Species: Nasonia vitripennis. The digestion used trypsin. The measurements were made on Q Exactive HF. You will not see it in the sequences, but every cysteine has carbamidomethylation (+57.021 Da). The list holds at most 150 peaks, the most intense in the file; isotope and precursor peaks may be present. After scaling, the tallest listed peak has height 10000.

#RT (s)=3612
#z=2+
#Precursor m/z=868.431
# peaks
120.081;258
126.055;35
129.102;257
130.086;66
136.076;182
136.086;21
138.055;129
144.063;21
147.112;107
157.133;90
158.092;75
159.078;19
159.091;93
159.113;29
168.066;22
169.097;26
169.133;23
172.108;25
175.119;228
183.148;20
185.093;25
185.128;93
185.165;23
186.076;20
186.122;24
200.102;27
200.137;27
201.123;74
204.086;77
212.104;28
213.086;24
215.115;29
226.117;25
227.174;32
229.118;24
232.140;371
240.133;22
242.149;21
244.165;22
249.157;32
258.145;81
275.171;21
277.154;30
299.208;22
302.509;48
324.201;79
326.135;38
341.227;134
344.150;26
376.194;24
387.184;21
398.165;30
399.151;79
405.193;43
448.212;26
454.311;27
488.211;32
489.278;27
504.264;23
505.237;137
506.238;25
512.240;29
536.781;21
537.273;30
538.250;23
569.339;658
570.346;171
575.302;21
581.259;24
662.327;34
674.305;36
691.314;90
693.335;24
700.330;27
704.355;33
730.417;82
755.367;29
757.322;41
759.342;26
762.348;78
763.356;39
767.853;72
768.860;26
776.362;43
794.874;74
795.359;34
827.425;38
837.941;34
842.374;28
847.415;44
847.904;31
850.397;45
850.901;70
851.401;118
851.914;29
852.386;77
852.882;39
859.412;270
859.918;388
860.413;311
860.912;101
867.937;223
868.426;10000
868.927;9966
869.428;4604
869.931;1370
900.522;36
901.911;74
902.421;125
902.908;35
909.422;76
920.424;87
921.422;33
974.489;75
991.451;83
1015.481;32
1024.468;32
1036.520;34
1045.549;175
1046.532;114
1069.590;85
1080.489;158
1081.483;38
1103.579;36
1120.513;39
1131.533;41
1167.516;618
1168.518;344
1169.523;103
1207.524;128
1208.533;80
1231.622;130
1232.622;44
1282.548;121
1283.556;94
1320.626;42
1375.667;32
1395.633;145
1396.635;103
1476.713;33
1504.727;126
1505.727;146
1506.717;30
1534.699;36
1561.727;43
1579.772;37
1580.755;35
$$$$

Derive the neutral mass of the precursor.
Using (m/z − 1.00728) × 2, the mass is 1734.847 Da.

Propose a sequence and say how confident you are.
{"ALRLDSGNFAWGSEGR": "almost certain, 99%"}

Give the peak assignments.
120.081 = immonium F, 157.133 = a2, 158.092 = y1-NH3, 159.091 = immonium W, 175.119 = y1, 185.128 = b2, 201.123 = internal LD-CO, 215.115 = y2-NH3, 229.118 = internal LD, 232.140 = y2, 324.201 = b3-NH3, 341.227 = b3, 344.150 = y3-NH3, 405.193 = internal FAW, 448.212 = y4, 454.311 = b4, 488.211 = y5-NH3, 505.237 = y5, 506.238 = y5 M+1, 512.240 = y9^2, 569.339 = b5, 570.346 = b5 M+1, 691.314 = y6, 762.348 = y7, 763.356 = y7 M+1, 767.853 = y14-NH3^2, 776.362 = y14^2, 827.425 = b8, 859.412 = prec-H2O^2, 859.918 = prec-NH3^2, 860.413 = prec-NH3^2 M+1, 860.912 = prec-NH3^2 M+2, 868.426 = prec^2, 868.927 = prec^2 M+1, 869.428 = prec^2 M+2, 869.931 = prec^2 M+3, 909.422 = y8, 974.489 = b9, 1045.549 = b10, 1080.489 = y10, 1081.483 = y10 M+1, 1167.516 = y11, 1168.518 = y11 M+1, 1169.523 = y11 M+2, 1231.622 = b11, 1232.622 = b11 M+1, 1282.548 = y12, 1283.556 = y12 M+1, 1375.667 = b13, 1395.633 = y13, 1396.635 = y13 M+1, 1476.713 = a14, 1504.727 = b14, 1505.727 = b14 M+1, 1534.699 = y14-NH3, 1561.727 = b15

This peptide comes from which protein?
40S ribosomal protein S8 (100117715, A0A7M7G4N5), residues 57 to 72.

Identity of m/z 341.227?
m/z 341.227 corresponds to b3, i.e. the first 3 residues (ALR), charge 1+.

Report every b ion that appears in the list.
b2, b3, b4, b5, b8, b9, b10, b11, b13, b14 and b15.